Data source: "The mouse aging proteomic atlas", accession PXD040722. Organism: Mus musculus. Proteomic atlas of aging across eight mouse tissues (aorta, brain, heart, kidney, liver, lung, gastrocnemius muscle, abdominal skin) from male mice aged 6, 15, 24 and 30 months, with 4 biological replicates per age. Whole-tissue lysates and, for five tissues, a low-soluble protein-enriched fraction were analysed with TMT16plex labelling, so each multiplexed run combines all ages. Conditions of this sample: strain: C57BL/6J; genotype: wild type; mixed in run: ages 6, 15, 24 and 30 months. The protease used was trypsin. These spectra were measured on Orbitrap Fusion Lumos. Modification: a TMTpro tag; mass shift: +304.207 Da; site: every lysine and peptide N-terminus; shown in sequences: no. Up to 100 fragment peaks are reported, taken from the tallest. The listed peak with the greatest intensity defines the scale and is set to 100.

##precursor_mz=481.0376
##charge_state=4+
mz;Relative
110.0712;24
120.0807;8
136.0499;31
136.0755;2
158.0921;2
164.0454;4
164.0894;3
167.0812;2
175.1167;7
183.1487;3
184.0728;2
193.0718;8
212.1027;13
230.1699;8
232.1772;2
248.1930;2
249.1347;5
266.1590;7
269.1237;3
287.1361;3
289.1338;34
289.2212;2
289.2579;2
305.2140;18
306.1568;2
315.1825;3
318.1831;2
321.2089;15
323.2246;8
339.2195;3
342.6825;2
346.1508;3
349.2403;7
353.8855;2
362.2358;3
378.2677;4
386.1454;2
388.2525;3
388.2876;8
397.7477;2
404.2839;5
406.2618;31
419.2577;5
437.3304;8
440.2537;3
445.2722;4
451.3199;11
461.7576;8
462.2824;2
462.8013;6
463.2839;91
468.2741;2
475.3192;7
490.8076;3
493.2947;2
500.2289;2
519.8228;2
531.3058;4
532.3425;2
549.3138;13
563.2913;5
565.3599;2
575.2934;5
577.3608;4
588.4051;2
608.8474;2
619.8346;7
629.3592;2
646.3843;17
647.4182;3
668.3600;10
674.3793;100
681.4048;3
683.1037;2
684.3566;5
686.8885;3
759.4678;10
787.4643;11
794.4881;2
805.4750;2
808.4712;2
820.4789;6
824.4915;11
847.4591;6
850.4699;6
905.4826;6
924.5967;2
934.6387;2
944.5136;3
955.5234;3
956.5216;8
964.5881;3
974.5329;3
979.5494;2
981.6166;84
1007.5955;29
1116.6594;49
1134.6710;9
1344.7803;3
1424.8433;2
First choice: TGPNLH[Oxidation]GLFGRK
Reliability: probable, 90%
Modifications: oxidation on H6
Calculated mass: 1920.1191 Da
Precursor mass error: +1.2 ppm
Matched intensity: 52%
Precursor neutral mass: 1920.121 Da
Identified fragments: 674.3793 [b4], 463.2839 [b2], 981.6166 [y6], 406.2618 [b1], 110.0712 [Imm-H], 305.2140 [cleaved tag], 646.3843 [a4], 212.1027 [internal PN], 451.3199 [y1], 787.4643 [b5], 759.4678 [a5], 1134.6710 [y7], 461.7576 [b6-H2O 2+], 120.0807 [Imm-F], 462.8013 [y5 2+], 445.2722 [b2-H2O], 378.2677 [a1], 964.5881 [y6-NH3], 647.4182 [y3-NH3], 1344.7803 [y9-NH3], 681.4048 [y9 2+], 269.1237 [internal GPN], 397.7477 [y4-NH3 2+], 794.4881 [y4-NH3], 318.1831 [internal GLF], 532.3425 [a3], 924.5967 [y5]